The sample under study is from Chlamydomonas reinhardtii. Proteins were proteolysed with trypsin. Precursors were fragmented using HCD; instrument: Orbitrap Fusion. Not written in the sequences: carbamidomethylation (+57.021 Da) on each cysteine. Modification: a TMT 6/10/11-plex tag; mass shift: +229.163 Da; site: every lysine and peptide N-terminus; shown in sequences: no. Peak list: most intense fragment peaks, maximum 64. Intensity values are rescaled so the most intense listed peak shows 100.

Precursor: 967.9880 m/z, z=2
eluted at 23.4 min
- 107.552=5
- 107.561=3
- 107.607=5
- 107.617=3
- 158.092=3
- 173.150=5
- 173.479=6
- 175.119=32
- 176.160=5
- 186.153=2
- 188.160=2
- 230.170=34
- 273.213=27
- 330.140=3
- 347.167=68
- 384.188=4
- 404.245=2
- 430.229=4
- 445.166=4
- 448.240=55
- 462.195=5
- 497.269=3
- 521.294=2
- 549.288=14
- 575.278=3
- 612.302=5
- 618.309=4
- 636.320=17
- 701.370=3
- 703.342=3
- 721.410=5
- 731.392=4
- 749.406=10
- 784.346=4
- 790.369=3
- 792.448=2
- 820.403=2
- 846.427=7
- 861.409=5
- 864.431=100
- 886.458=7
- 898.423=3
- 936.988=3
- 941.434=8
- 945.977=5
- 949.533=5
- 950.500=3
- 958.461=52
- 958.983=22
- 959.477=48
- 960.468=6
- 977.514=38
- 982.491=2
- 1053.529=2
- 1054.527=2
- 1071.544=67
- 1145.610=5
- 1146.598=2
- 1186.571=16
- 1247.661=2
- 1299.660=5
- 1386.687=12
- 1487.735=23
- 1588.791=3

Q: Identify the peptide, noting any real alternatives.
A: W[Dioxidation]TSIDIPASQLDGDR [probable]

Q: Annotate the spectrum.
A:
864.431: b(5)+
347.167: y(3)+
1071.544: y(10)+
448.240: b(1)+
958.461: y(9)+
959.477: parent-NH3++
977.514: b(6)+
230.170: tag ion
175.119: y(1)+
1487.735: y(14)+
958.983: parent-H2O++
636.320: b(3)+
1186.571: y(11)+
549.288: b(2)+
1386.687: y(13)+
749.406: b(4)+
941.434: y(9)-NH3+
846.427: b(5)-H2O+
721.410: a(4)+
1299.660: y(12)+
1145.610: b(8)+
612.302: int(PASQLD)
861.409: y(8)+
462.195: y(4)+
445.166: y(4)-NH3+
618.309: b(3)-H2O+
731.392: b(4)-H2O+
384.188: int(PASQ)
790.369: y(7)+
575.278: y(5)+
158.092: y(1)-NH3+
497.269: int(PASQL)
330.140: y(3)-NH3+
703.342: y(6)+
1054.527: y(10)-NH3+
1053.529: y(10)-H2O+
521.294: a(2)+

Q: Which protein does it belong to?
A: Pherophorin domain-containing protein (CHLRE_02g094450v5, A0A2K3E1H8), residues 169 to 183.

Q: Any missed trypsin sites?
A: It has none.

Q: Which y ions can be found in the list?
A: y1, y3, y4, y5, y6, y7, y8, y9, y10, y11, y12, y13 and y14.

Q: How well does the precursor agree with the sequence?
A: The theoretical value, m/z 967.9865, yields a relative error of +1.6 ppm.